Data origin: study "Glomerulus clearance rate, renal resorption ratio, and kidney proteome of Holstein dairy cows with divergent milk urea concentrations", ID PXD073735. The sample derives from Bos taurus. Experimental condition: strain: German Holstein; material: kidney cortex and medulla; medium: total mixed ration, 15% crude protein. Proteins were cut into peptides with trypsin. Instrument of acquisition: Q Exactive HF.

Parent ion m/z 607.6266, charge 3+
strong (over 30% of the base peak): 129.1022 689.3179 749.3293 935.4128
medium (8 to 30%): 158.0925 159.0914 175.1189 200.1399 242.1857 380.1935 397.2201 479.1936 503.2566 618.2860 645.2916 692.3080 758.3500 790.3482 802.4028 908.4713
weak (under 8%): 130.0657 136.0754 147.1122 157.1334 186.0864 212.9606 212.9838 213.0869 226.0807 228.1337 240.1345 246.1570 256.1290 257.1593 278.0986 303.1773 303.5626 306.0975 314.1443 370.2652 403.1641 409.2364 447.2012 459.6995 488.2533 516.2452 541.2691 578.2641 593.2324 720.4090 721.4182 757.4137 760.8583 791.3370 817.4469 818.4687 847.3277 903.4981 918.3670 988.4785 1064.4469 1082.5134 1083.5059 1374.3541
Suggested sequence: LKPGTM[Oxidation]IEWGNNW[Dioxidation]AR
Assignment confidence: moderate
Competing matches: LKP[Oxidation]GTMIEWGNNW[Dioxidation]AR [very weak]
The fragments leave the site open.
Protein match: Nipsnap homolog 1 (NIPSNAP1, A0A3Q1N363)
Observed mass: 1819.858 Da
Peaks accounted for under the best match: 749.3293 y6+ | 935.4128 y7+ | 159.0914 imm W | 242.1857 b2+ | 175.1189 y1+ | 692.3080 y5+ | 645.2916 int PGTM[Oxidation]IE | 790.3482 y13++ | 758.3500 y13-CH4SO++ | 158.0925 y1-NH3+ | 578.2641 y4+ | 403.1641 int PGTM[Oxidation] | 447.2012 y3-NH3+ | 459.6995 y7-NH3++ | 516.2452 int PGTM[Oxidation]I | 1064.4469 y8+ | 918.3670 y7-NH3+ | 757.4137 b7+ | 256.1290 int PGT | 246.1570 y2+